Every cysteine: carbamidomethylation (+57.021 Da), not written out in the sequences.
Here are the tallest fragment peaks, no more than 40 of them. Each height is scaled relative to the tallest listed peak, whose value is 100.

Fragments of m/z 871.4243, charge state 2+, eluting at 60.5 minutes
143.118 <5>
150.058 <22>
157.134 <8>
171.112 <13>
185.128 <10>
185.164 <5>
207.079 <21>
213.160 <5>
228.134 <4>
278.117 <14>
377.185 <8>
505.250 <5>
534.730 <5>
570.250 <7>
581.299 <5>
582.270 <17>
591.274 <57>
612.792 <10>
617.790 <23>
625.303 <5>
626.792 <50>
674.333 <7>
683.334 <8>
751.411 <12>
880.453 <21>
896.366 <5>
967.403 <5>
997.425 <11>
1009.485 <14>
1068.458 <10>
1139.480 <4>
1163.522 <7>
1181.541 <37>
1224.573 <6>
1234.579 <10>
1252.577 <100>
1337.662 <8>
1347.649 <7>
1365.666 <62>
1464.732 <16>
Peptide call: ALTGHTGLEEGDALVAGM (0.99)
Mods: none | Elemental formula: C73H120N20O27S | Monoisotopic mass: 1740.8352 Da | Precursor mass error: -0.7 ppm | Matched intensity: 90% | Precursor neutral mass: 1740.834 Da
Assignments:
143.118 <5> <int GL-CO>
150.058 <22> <y1>
157.134 <8> <a2>
171.112 <13> <int GL>
185.128 <10> <b2>
185.164 <5> <int LV-CO>
207.079 <21> <y2>
213.160 <5> <int LV>
228.134 <4> <int VAG>
278.117 <14> <y3>
377.185 <8> <y4>
505.250 <5> <b10++>
534.730 <5> <?>
570.250 <7> <?>
581.299 <5> <b6>
582.270 <17> <b12-H2O++>
591.274 <57> <b12++>
612.792 <10> <?>
617.790 <23> <b13-H2O++>
625.303 <5> <?>
626.792 <50> <b13++>
674.333 <7> <b14-H2O++>
683.334 <8> <b14++>
751.411 <12> <b8>
880.453 <21> <b9>
896.366 <5> <?>
967.403 <5> <?>
997.425 <11> <?>
1009.485 <14> <b10>
1068.458 <10> <?>
1139.480 <4> <?>
1163.522 <7> <b12-H2O>
1181.541 <37> <b12>
1224.573 <6> <?>
1234.579 <10> <b13-H2O>
1252.577 <100> <b13>
1337.662 <8> <a14>
1347.649 <7> <b14-H2O>
1365.666 <62> <b14>
1464.732 <16> <b15>

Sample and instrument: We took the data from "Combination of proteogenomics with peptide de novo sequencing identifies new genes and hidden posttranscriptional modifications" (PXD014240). organism=Sordaria macrospora. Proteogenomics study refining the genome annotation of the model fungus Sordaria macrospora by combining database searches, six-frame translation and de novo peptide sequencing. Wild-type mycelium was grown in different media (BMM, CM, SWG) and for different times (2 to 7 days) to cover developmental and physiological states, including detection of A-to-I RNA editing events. Experimental condition: strain: R19027 (wild type); genotype: wild type; genome: PRJNA391581; material: mycelium; time: 7 days; medium: BMM liquid medium; method: trypsin digestion, pH 8. The proteins had been digested by trypsin.